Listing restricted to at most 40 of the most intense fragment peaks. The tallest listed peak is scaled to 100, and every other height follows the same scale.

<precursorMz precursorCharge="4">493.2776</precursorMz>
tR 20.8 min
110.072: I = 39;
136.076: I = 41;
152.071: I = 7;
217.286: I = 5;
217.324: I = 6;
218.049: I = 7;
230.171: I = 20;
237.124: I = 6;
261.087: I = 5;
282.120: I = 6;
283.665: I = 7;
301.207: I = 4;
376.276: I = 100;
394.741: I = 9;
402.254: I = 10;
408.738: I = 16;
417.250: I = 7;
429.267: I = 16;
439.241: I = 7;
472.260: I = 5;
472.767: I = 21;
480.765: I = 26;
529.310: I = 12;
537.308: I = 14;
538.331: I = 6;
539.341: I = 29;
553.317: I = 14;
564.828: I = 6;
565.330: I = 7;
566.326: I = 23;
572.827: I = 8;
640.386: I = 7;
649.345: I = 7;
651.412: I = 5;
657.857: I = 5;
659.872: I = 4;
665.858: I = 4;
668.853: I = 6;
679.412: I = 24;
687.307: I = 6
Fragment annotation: 110.072 (imm H), 136.076 (imm Y), 230.171 (whole tag), 282.120 (int H[Oxidation]Q), 283.665 (b3++), 301.207 (b1), 376.276 (y1), 429.267 (b2), 480.765 (b6++), 537.308 (b7++), 538.331 (a3), 539.341 (y2), 566.326 (b3), 572.827 (b8++), 640.386 (y3), 651.412 (a4), 665.858 (b10++), 679.412 (b4)
Proposed sequence: [TMT6plex]-AQHLH[Oxidation]QLAADTYK[TMT6plex]
Conf.: very weak, 35%
Lower-ranked matches: anything else, moderate, 65%

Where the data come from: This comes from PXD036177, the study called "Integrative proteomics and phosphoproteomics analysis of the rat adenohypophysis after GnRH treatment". This one is from Rattus norvegicus. Sample conditions: material: adenohypophysis; multiplexed conditions: negative control and GnRH (gonadorelin) treated. Digestion protease: trypsin. MS instrument: Q Exactive HF | fragmentation: HCD.